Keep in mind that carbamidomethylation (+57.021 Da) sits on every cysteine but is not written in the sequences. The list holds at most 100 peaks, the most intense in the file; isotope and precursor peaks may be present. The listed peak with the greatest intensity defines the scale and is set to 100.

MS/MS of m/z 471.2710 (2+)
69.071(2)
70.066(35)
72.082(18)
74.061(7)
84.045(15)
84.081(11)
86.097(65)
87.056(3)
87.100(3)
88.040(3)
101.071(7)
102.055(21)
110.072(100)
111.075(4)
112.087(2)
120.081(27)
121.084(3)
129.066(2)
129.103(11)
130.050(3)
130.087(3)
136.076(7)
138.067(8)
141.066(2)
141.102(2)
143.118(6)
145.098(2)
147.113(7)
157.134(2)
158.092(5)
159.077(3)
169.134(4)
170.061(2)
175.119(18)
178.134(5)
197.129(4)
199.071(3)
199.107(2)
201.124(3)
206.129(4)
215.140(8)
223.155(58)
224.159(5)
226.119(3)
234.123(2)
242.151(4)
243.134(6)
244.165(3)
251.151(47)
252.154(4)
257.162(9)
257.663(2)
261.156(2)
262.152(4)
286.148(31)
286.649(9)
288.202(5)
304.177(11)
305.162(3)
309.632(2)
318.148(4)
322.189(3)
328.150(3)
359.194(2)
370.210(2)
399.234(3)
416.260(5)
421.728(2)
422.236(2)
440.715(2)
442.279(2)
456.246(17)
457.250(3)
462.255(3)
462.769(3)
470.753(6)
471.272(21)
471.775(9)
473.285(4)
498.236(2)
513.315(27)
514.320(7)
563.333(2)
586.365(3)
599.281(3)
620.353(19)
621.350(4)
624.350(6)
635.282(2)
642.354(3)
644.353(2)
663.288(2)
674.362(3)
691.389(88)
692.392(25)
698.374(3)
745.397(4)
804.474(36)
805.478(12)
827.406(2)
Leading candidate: HLAGLQFR, 99%
PTMs: none | Elemental formula: C43H68N14O10 | Monoisotopic mass: 940.5243 Da | Mass error: +3.4 ppm | Explained intensity: 60% | Cleavages seen: 6 of 7 | Precursor neutral mass: 940.527 Da
Interpreted peaks: [(84.045, "immonium Q-NH3"), (86.097, "immonium L/I"), (87.100, "immonium L/I+i"), (101.071, "immonium Q"), (110.072, "immonium H"), (111.075, "immonium H+i"), (112.087, "immonium R-NH3"), (120.081, "immonium F"), (121.084, "immonium F+i"), (129.066, "internal AG"), (158.092, "y_1-NH3"), (175.119, "y_1"), (223.155, "a_2"), (224.159, "a_2+i"), (242.151, "internal LQ"), (251.151, "b_2"), (252.154, "b_2+i"), (304.177, "b_3-H2O"), (305.162, "y_2-NH3"), (322.189, "b_3"), (370.210, "internal AGLQ"), (471.272, "p²⁺"), (471.775, "p²⁺+i"), (563.333, "y_4"), (620.353, "b_6"), (674.362, "y_6-NH3"), (691.389, "y_6"), (692.392, "y_6+i"), (804.474, "y_7"), (805.478, "y_7+i")]

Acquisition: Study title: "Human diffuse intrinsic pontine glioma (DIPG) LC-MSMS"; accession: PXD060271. Taxon: Homo sapiens. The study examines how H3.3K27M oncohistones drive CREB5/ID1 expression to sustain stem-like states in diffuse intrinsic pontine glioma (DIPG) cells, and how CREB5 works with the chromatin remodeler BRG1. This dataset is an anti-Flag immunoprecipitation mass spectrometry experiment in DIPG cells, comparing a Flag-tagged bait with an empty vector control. Proteins were proteolysed with trypsin. The measurements used Q Exactive HF as the mass spectrometer and HCD for fragmentation.